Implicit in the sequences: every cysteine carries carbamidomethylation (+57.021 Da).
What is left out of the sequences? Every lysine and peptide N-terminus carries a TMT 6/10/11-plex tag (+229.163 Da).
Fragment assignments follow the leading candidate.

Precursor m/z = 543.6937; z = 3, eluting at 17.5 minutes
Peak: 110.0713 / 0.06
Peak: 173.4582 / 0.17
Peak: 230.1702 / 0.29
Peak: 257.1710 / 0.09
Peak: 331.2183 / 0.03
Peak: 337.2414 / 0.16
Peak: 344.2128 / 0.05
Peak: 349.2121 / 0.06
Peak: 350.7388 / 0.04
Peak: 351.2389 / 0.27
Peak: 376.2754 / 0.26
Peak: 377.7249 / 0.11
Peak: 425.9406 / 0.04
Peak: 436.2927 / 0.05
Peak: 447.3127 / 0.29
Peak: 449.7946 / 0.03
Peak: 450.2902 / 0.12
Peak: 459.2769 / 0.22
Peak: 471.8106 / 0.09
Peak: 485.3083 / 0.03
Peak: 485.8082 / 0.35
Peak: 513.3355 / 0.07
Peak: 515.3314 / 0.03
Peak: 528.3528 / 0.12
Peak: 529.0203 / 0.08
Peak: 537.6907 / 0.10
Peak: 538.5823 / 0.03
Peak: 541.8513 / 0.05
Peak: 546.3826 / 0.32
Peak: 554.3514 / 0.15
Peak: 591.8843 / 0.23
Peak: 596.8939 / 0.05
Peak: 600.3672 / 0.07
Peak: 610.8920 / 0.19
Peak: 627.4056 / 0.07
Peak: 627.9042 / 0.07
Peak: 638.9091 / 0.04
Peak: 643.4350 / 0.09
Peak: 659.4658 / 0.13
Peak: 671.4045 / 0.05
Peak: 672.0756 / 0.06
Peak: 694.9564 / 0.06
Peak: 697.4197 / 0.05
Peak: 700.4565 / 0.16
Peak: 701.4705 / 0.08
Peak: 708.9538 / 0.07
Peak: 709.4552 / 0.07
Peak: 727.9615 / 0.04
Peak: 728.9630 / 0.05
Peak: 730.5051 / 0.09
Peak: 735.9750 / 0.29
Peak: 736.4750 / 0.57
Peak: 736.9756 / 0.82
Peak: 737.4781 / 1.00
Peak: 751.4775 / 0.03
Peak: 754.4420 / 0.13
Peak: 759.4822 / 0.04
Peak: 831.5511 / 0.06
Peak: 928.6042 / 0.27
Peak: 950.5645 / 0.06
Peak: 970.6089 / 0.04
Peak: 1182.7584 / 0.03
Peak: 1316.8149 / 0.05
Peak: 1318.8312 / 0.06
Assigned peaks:
| m/z | ion |
|---|---|
| 376.28 | y1 +K |
| 447.31 | y2 +A |
| 546.38 | y3 +V |
| 659.47 | y4 +I |
| 730.51 | y5 +A |
| 831.55 | y6 +T |
| 928.60 | y7 +P |
| 643.44 | y8(2+) +K |
| 344.21 | b1 +N |
| 701.47 | b2 +K |
| 351.24 | b2(2+) |
| 450.29 | b4(2+) +PT |
| 970.61 | b5 +A |
| 485.81 | b5(2+) |
| 1182.76 | b7 +IV |
| 591.88 | b7(2+) |
| 627.41 | b8(2+) +A |
| 537.69 | precursor-H2O(3+) |
| 230.17 | cleaved tag |
| 627.90 | b8(2+) 13C |
Putative peptide: NKPTAIVAK (near certain)
Elemental formula: C66[13C]12H136N15[15N]3O18; Monoisotopic mass: 1628.0594 Da; Error: -0.1 ppm; Explained intensity: 36%; Bond coverage: 8 of 8; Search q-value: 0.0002; Species: Homo sapiens; Neutral mass: 1628.059 Da; Order not fixed by the main ion series: none

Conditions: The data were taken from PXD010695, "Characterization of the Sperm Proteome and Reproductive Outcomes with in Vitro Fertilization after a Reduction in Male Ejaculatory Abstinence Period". Species of origin: Homo sapiens. Recorded for this sample: material: sperm from semen; clinical group: normal. The enzyme used for digestion was trypsin. Fragmentation was carried out by HCD, with Orbitrap Fusion as the instrument.